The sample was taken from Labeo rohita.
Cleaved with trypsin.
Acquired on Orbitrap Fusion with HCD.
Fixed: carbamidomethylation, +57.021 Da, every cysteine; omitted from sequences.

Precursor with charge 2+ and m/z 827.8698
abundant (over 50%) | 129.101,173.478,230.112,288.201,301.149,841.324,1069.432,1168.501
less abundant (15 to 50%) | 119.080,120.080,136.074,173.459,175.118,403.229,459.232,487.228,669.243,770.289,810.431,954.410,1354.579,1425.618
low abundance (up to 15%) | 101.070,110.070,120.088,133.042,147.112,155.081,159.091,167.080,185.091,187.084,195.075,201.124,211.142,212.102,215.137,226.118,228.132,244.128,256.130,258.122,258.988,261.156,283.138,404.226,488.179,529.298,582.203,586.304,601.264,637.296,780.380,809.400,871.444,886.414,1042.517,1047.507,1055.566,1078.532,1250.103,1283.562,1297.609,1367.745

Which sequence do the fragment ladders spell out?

A neutral mass of 1653.725 Da follows from the precursor at m/z 827.8698 with charge 2+.

Start at 19.018 (water plus a proton) and follow the y series from the C-terminus:
y1 175.118: +156.100 = R
y? 582.203: +407.085 = an open gap
y? 669.243: +87.040 = S
y? 770.289: +101.046 = T
y? 841.324: +71.035 = A
y? 954.410: +113.086 = L/I
y? 1069.432: +115.022 = D
y? 1168.501: +99.069 = V
y? 1354.579: +186.078 = W
y? 1425.618: +71.039 = A
Intact peptide (MH+) less the final y ion: 229.11 = maybe Q + T; order not shown

The b ions, taken from the N-terminus, build up from a proton (1.007):
b2 230.112: +229.105 = maybe Q + T; order not shown
b3 301.149: +71.037 = A
b4 487.228: +186.079 = W

These singly charged ions give only part of the sequence: (229.105 Da)AWVDLATS(407.085 Da)R. Leu and Ile weigh the same, so both are written L.

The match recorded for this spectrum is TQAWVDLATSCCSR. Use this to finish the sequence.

- TQ: calculated 229.106, observed 229.105
- C(cam)C(cam)S: calculated 407.093, observed 407.085
Its calculated mass is 1653.724 Da, and the precursor gives 1653.725.

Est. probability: 0.99
Explained peaks: y1 at 175.118, y4 at 582.203, y5 at 669.243, y6 at 770.289, y7 at 841.324, y8 at 954.410, y9 at 1069.432, y10 at 1168.501, y11 at 1354.579, y12 at 1425.618, b2 at 230.112, b3 at 301.149, b4 at 487.228, b2-H2O at 212.102, b3-H2O at 283.138, a4 at 459.232, internal AW at 258.122, imm(Q) at 101.070, imm(C(cam)) at 133.042, imm(W) at 159.091